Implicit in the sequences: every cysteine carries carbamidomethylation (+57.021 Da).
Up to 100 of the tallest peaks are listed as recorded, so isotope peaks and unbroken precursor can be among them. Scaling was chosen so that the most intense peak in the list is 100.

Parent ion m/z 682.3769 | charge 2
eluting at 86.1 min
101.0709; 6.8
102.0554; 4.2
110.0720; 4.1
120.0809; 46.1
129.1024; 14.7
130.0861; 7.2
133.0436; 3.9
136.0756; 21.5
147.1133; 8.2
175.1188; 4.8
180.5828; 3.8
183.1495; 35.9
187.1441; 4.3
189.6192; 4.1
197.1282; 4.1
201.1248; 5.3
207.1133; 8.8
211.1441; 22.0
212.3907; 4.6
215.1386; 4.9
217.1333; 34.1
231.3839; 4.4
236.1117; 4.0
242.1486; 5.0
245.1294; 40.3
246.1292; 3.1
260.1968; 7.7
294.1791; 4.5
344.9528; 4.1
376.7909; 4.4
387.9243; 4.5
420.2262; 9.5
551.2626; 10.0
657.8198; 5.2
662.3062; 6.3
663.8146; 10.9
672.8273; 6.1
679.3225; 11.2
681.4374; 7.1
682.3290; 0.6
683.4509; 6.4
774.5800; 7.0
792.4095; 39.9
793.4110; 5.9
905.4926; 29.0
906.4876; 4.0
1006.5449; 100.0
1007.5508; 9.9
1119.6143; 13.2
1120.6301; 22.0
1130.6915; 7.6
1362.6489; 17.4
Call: FPITLLQMCLK (0.99)
Chemical formula: C63H106N14O15S2
Theoretical neutral mass: 1362.7404 Da
Explained intensity: 72%
Backbone bonds with an ion: 9 of 10
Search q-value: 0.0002
Source protein: Male fertility factor kl3 (kl-3, A8Y5B7)
Organism: Drosophila melanogaster
Matched peaks: y_8 1006.5449 | immonium F 120.0809 | b_2 245.1294 | y_6 792.4095 | internal PI-CO 183.1495 | a_2 217.1333 | y_7 905.4926 | internal PI 211.1441 | y_1-H2O 129.1024 | y_9 1119.6143 | y_5 679.3225 | y_4 551.2626 | y_8 13C 1007.5508 | y_3 420.2262 | y_1 147.1133 | y_2 260.1968 | y_1-NH3 130.0861 | immonium Q 101.0709 | y_5-NH3 662.3062 | y_6 13C 793.4110 | internal LQ 242.1486 | internal IT 215.1386 | internal IT-CO 187.1441 | internal IT-H2O 197.1282 | immonium C(cam) 133.0436

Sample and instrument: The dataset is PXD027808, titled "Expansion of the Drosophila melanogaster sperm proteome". Sample species: Drosophila melanogaster. Sperm in LDS buffer with reducing agent, 1D SDS-PAGE, in-gel trypsin digestion; nano C18 EASY-spray column, 120 min acetonitrile gradient; Q Exactive, data-dependent Top 20 MS/MS. Sample details: strain: w1118; material: sperm from seminal vesicles; time: 7 days old; medium: cornmeal medium. The peptides result from digestion with trypsin. The mass spectrometer used for acquisition was Q Exactive.